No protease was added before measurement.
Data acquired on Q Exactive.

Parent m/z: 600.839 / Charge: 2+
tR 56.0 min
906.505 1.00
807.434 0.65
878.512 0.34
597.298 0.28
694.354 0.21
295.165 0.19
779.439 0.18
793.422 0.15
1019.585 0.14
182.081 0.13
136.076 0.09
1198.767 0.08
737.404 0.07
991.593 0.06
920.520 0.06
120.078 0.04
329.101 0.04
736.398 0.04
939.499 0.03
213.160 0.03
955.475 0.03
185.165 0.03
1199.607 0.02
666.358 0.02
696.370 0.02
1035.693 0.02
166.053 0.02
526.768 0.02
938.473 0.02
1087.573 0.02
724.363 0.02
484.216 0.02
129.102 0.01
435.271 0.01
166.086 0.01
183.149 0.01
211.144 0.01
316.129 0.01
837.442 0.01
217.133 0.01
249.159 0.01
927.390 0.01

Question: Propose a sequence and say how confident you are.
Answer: IPRDDPLVLY [99%]

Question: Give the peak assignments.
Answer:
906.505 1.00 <b8>
807.434 0.65 <b7>
878.512 0.34 <a8>
597.298 0.28 <b5>
694.354 0.21 <b6>
295.165 0.19 <y2>
779.439 0.18 <a7>
793.422 0.15 <?>
1019.585 0.14 <b9>
182.081 0.13 <y1>
136.076 0.09 <immonium Y>
1198.767 0.08 <?>
737.404 0.07 <?>
991.593 0.06 <a9>
920.520 0.06 <?>
120.078 0.04 <?>
329.101 0.04 <?>
736.398 0.04 <?>
939.499 0.03 <?>
213.160 0.03 <int LV>
955.475 0.03 <?>
185.165 0.03 <int LV-28>
1199.607 0.02 <?>
666.358 0.02 <a6>
696.370 0.02 <?>
1035.693 0.02 <?>
166.053 0.02 <?>
526.768 0.02 <?>
938.473 0.02 <?>
1087.573 0.02 <y9>
724.363 0.02 <?>
484.216 0.02 <int PRDD>
129.102 0.01 <?>
435.271 0.01 <?>
166.086 0.01 <?>
183.149 0.01 <a2>
211.144 0.01 <b2>
316.129 0.01 <?>
837.442 0.01 <?>
217.133 0.01 <?>
249.159 0.01 <?>
927.390 0.01 <?>

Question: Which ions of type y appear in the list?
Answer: y1, y2 and y9.

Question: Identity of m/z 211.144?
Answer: m/z 211.144: b2, the first 2 residues (IP), charge 1+.